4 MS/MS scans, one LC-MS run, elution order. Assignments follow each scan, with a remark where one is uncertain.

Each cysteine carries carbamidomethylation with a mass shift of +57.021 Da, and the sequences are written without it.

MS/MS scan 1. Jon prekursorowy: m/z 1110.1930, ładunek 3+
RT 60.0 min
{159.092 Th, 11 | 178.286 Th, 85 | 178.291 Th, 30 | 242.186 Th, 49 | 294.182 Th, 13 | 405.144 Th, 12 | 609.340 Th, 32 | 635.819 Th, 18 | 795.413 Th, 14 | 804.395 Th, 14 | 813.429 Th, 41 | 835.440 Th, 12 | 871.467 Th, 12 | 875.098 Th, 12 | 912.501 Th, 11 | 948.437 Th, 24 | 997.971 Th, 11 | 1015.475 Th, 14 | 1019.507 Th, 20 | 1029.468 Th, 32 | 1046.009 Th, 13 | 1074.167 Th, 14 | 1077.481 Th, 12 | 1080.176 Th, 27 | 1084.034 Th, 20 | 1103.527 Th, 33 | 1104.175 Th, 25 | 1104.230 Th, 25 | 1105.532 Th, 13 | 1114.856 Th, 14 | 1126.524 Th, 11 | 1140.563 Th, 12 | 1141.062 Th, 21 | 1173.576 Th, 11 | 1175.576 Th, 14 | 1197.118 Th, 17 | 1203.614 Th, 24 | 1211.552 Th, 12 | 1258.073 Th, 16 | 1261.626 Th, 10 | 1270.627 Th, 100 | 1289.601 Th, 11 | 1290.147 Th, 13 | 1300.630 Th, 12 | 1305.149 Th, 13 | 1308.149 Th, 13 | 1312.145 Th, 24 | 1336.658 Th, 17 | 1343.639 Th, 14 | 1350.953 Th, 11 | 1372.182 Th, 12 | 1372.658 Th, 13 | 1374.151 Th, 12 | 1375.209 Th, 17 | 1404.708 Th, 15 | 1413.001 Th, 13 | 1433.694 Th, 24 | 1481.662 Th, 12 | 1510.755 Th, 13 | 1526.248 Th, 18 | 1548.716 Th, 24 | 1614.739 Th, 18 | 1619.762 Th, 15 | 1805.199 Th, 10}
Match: CTKPGGYNLIVAAM[Oxidation]DTADYPCTVGFPFAFK picked at isotope +1 - 0.85
Marked peaks:
{159.092 Th, 11 ? | 178.286 Th, 85 ? | 178.291 Th, 30 ? | 242.186 Th, 49 ? | 294.182 Th, 13 y(2) | 405.144 Th, 12 internal-AAM[Oxidation]D | 609.340 Th, 32 y(5) | 635.819 Th, 18 y(11)++ | 795.413 Th, 14 ? | 804.395 Th, 14 ? | 813.429 Th, 41 y(7) | 835.440 Th, 12 ? | 871.467 Th, 12 ? | 875.098 Th, 12 ? | 912.501 Th, 11 y(8) | 948.437 Th, 24 ? | 997.971 Th, 11 ? | 1015.475 Th, 14 ? | 1019.507 Th, 20 ? | 1029.468 Th, 32 b(19)++ | 1046.009 Th, 13 ? | 1074.167 Th, 14 ? | 1077.481 Th, 12 ? | 1080.176 Th, 27 ? | 1084.034 Th, 20 ? | 1103.527 Th, 33 ? | 1104.175 Th, 25 prec-NH3+++ | 1104.230 Th, 25 ? | 1105.532 Th, 13 ? | 1114.856 Th, 14 ? | 1126.524 Th, 11 ? | 1140.563 Th, 12 ? | 1141.062 Th, 21 ? | 1173.576 Th, 11 y(10) | 1175.576 Th, 14 ? | 1197.118 Th, 17 ? | 1203.614 Th, 24 b(11) | 1211.552 Th, 12 ? | 1258.073 Th, 16 b(23)++ | 1261.626 Th, 10 ? | 1270.627 Th, 100 y(11) | 1289.601 Th, 11 ? | 1290.147 Th, 13 ? | 1300.630 Th, 12 ? | 1305.149 Th, 13 ? | 1308.149 Th, 13 ? | 1312.145 Th, 24 ? | 1336.658 Th, 17 ? | 1343.639 Th, 14 ? | 1350.953 Th, 11 ? | 1372.182 Th, 12 ? | 1372.658 Th, 13 ? | 1374.151 Th, 12 ? | 1375.209 Th, 17 ? | 1404.708 Th, 15 ? | 1413.001 Th, 13 ? | 1433.694 Th, 24 y(12) | 1481.662 Th, 12 ? | 1510.755 Th, 13 ? | 1526.248 Th, 18 ? | 1548.716 Th, 24 y(13) | 1614.739 Th, 18 ? | 1619.762 Th, 15 y(14) | 1805.199 Th, 10 ?}

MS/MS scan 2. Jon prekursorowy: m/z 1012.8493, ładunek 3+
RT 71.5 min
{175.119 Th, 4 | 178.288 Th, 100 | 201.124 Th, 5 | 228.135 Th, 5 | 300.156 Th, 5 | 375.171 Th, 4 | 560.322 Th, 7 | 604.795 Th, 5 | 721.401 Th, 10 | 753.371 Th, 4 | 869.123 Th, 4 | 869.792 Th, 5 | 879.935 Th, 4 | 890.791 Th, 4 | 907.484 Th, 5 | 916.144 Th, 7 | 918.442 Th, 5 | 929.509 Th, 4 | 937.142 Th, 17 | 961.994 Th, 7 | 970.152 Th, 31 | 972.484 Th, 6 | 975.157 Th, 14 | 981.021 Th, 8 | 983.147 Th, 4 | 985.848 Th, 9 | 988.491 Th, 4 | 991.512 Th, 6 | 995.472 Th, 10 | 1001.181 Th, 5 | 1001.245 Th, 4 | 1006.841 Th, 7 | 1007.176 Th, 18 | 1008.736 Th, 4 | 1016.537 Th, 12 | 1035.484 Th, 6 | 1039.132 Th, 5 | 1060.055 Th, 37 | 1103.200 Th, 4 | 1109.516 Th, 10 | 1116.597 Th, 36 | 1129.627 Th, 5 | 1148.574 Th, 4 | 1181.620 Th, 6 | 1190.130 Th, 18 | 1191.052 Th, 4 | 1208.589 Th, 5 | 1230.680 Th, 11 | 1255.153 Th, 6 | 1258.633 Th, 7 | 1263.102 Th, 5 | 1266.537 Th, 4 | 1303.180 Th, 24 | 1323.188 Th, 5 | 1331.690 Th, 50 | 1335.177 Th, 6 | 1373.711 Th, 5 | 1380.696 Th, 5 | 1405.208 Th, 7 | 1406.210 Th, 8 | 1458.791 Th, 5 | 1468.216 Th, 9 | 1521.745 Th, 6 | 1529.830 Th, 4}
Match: LNM[Oxidation]GPEFLSAFTVGDQLLW[Dioxidation]GAAEPLRR - 0.30
Marked peaks:
{175.119 Th, 4 y(1) | 178.288 Th, 100 ? | 201.124 Th, 5 internal-LS | 228.135 Th, 5 b(2) | 300.156 Th, 5 ? | 375.171 Th, 4 b(3) | 560.322 Th, 7 ? | 604.795 Th, 5 ? | 721.401 Th, 10 y(12)++ | 753.371 Th, 4 ? | 869.123 Th, 4 ? | 869.792 Th, 5 ? | 879.935 Th, 4 ? | 890.791 Th, 4 ? | 907.484 Th, 5 y(16)++ | 916.144 Th, 7 ? | 918.442 Th, 5 b(8) | 929.509 Th, 4 ? | 937.142 Th, 17 y(25)+++ | 961.994 Th, 7 ? | 970.152 Th, 31 ? | 972.484 Th, 6 ? | 975.157 Th, 14 y(26)+++ | 981.021 Th, 8 y(17)++ | 983.147 Th, 4 ? | 985.848 Th, 9 ? | 988.491 Th, 4 ? | 991.512 Th, 6 prec-CH4SO+++ | 995.472 Th, 10 ? | 1001.181 Th, 5 ? | 1001.245 Th, 4 ? | 1006.841 Th, 7 prec-H2O+++ | 1007.176 Th, 18 prec-NH3+++ | 1008.736 Th, 4 ? | 1016.537 Th, 12 y(18)++ | 1035.484 Th, 6 ? | 1039.132 Th, 5 ? | 1060.055 Th, 37 y(19)++ | 1103.200 Th, 4 ? | 1109.516 Th, 10 ? | 1116.597 Th, 36 y(20)++ | 1129.627 Th, 5 ? | 1148.574 Th, 4 ? | 1181.620 Th, 6 y(21)-NH3++ | 1190.130 Th, 18 y(21)++ | 1191.052 Th, 4 ? | 1208.589 Th, 5 ? | 1230.680 Th, 11 ? | 1255.153 Th, 6 ? | 1258.633 Th, 7 ? | 1263.102 Th, 5 ? | 1266.537 Th, 4 ? | 1303.180 Th, 24 y(23)++ | 1323.188 Th, 5 ? | 1331.690 Th, 50 y(24)++ | 1335.177 Th, 6 ? | 1373.711 Th, 5 ? | 1380.696 Th, 5 ? | 1405.208 Th, 7 y(25)++ | 1406.210 Th, 8 ? | 1458.791 Th, 5 ? | 1468.216 Th, 9 ? | 1521.745 Th, 6 ? | 1529.830 Th, 4 ?}

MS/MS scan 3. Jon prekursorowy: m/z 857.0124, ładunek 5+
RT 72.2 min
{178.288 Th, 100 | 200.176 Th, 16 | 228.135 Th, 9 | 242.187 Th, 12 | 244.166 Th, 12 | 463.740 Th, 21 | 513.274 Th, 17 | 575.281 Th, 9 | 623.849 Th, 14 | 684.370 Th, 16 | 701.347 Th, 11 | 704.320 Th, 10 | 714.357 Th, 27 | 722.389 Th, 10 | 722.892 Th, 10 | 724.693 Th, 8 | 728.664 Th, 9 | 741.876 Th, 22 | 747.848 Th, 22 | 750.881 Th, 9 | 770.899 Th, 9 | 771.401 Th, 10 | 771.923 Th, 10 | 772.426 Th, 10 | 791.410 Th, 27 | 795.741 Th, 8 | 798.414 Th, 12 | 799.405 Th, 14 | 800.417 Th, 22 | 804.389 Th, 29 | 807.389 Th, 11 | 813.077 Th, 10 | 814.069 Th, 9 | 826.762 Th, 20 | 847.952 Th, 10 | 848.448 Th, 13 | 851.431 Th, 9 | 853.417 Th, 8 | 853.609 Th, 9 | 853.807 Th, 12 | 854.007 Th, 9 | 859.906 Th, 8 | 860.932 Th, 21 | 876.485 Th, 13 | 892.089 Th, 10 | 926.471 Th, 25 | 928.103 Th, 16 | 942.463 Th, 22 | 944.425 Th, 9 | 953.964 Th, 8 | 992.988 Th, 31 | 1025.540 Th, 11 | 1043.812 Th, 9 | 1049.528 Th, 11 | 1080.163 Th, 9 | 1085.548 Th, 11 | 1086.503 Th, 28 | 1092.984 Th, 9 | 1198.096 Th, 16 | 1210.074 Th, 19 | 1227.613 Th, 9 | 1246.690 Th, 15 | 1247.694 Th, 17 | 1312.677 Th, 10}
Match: RIEDGINQVQCSVAEYPEAITYLLEQYDRVEAEEAR and an aluminium ion in place of three protons (+23.958 Da), position not fixed by the fragments - 0.40
Marked peaks:
{178.288 Th, 100 ? | 200.176 Th, 16 ? | 228.135 Th, 9 ? | 242.187 Th, 12 ? | 244.166 Th, 12 ? | 463.740 Th, 21 b(8)++ | 513.274 Th, 17 b(9)++ | 575.281 Th, 9 y(5) | 623.849 Th, 14 ? | 684.370 Th, 16 b(6) | 701.347 Th, 11 ? | 704.320 Th, 10 y(6) | 714.357 Th, 27 ? | 722.389 Th, 10 ? | 722.892 Th, 10 ? | 724.693 Th, 8 ? | 728.664 Th, 9 ? | 741.876 Th, 22 ? | 747.848 Th, 22 y(12)++ | 750.881 Th, 9 ? | 770.899 Th, 9 ? | 771.401 Th, 10 ? | 771.923 Th, 10 ? | 772.426 Th, 10 ? | 791.410 Th, 27 ? | 795.741 Th, 8 ? | 798.414 Th, 12 b(7) | 799.405 Th, 14 ? | 800.417 Th, 22 ? | 804.389 Th, 29 y(13)++ | 807.389 Th, 11 ? | 813.077 Th, 10 ? | 814.069 Th, 9 ? | 826.762 Th, 20 ? | 847.952 Th, 10 ? | 848.448 Th, 13 ? | 851.431 Th, 9 ? | 853.417 Th, 8 y(21)+++ | 853.609 Th, 9 prec-NH3^5 | 853.807 Th, 12 prec-NH3^5 isotope | 854.007 Th, 9 prec-NH3^5 2nd isotope | 859.906 Th, 8 ? | 860.932 Th, 21 y(14)++ | 876.485 Th, 13 ? | 892.089 Th, 10 ? | 926.471 Th, 25 b(8) | 928.103 Th, 16 y(23)+++ | 942.463 Th, 22 y(15)++ | 944.425 Th, 9 ? | 953.964 Th, 8 ? | 992.988 Th, 31 y(16)++ | 1025.540 Th, 11 b(9) | 1043.812 Th, 9 ? | 1049.528 Th, 11 y(17)++ | 1080.163 Th, 9 ? | 1085.548 Th, 11 ? | 1086.503 Th, 28 ? | 1092.984 Th, 9 ? | 1198.096 Th, 16 y(20)++ | 1210.074 Th, 19 ? | 1227.613 Th, 9 ? | 1246.690 Th, 15 ? | 1247.694 Th, 17 ? | 1312.677 Th, 10 ?}

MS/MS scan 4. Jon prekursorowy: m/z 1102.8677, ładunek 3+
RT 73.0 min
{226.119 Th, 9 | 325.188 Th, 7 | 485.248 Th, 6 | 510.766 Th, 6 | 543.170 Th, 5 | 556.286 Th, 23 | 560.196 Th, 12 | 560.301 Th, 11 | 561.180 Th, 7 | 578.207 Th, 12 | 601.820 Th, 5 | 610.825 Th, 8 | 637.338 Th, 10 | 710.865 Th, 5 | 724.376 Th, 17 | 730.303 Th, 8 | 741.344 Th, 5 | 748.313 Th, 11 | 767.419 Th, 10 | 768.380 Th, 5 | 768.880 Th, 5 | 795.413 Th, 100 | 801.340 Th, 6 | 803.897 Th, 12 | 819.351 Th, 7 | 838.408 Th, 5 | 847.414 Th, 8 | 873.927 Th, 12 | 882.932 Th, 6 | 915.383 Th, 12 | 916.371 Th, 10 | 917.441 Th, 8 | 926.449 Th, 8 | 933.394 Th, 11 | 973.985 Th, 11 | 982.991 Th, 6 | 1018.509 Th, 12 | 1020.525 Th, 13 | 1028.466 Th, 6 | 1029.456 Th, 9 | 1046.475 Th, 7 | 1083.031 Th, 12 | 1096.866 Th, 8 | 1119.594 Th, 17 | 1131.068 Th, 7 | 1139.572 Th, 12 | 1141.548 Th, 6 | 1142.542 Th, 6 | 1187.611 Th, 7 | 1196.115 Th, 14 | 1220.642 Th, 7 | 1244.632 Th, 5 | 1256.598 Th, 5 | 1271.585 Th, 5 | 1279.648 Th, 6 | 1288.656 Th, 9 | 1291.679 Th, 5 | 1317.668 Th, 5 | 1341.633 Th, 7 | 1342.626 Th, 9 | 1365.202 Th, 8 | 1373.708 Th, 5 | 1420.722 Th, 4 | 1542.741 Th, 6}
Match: RAAGEAPAAPQVTAEDASASLAELLN[Ammonia-loss]AGLGGSDNE - 0.60
Marked peaks:
{226.119 Th, 9 internal-PQ | 325.188 Th, 7 internal-PQV | 485.248 Th, 6 b(5) | 510.766 Th, 6 b(11)++ | 543.170 Th, 5 ? | 556.286 Th, 23 b(6) | 560.196 Th, 12 y(6)-H2O | 560.301 Th, 11 b(12)++ | 561.180 Th, 7 y(6)-NH3 | 578.207 Th, 12 y(6) | 601.820 Th, 5 b(13)-H2O++ | 610.825 Th, 8 b(13)++ | 637.338 Th, 10 b(14)-H2O++ | 710.865 Th, 5 b(15)++ | 724.376 Th, 17 b(8) | 730.303 Th, 8 y(8)-H2O | 741.344 Th, 5 ? | 748.313 Th, 11 y(8) | 767.419 Th, 10 a(9) | 768.380 Th, 5 b(16)++ | 768.880 Th, 5 b(16)++ isotope | 795.413 Th, 100 b(9) | 801.340 Th, 6 y(9)-H2O | 803.897 Th, 12 b(17)++ | 819.351 Th, 7 y(9) | 838.408 Th, 5 b(18)-H2O++ | 847.414 Th, 8 b(18)++ | 873.927 Th, 12 b(19)-H2O++ | 882.932 Th, 6 b(19)++ | 915.383 Th, 12 ? | 916.371 Th, 10 y(10) | 917.441 Th, 8 b(20)-H2O++ | 926.449 Th, 8 b(20)++ | 933.394 Th, 11 ? | 973.985 Th, 11 b(21)-H2O++ | 982.991 Th, 6 b(21)++ | 1018.509 Th, 12 b(22)++ | 1020.525 Th, 13 b(11) | 1028.466 Th, 6 ? | 1029.456 Th, 9 y(11) | 1046.475 Th, 7 ? | 1083.031 Th, 12 b(23)++ | 1096.866 Th, 8 prec-H2O+++ | 1119.594 Th, 17 b(12) | 1131.068 Th, 7 b(24)-NH3++ | 1139.572 Th, 12 b(24)++ | 1141.548 Th, 6 ? | 1142.542 Th, 6 y(12) | 1187.611 Th, 7 b(25)-NH3++ | 1196.115 Th, 14 b(25)++ | 1220.642 Th, 7 b(13) | 1244.632 Th, 5 b(26)++ | 1256.598 Th, 5 ? | 1271.585 Th, 5 y(13) | 1279.648 Th, 6 ? | 1288.656 Th, 9 ? | 1291.679 Th, 5 b(14) | 1317.668 Th, 5 ? | 1341.633 Th, 7 ? | 1342.626 Th, 9 y(14) | 1365.202 Th, 8 b(29)++ | 1373.708 Th, 5 ? | 1420.722 Th, 4 b(15) | 1542.741 Th, 6 y(16)}

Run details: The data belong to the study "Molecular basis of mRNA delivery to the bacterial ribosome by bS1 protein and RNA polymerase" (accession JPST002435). The sample is from Escherichia coli. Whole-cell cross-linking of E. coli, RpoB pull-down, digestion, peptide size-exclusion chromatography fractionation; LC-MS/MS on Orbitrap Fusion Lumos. Experimental condition: fraction: peptide SEC fraction 6. The digest was prepared with trypsin. Instrument used: Orbitrap Fusion Lumos. Fragmentation used: HCD.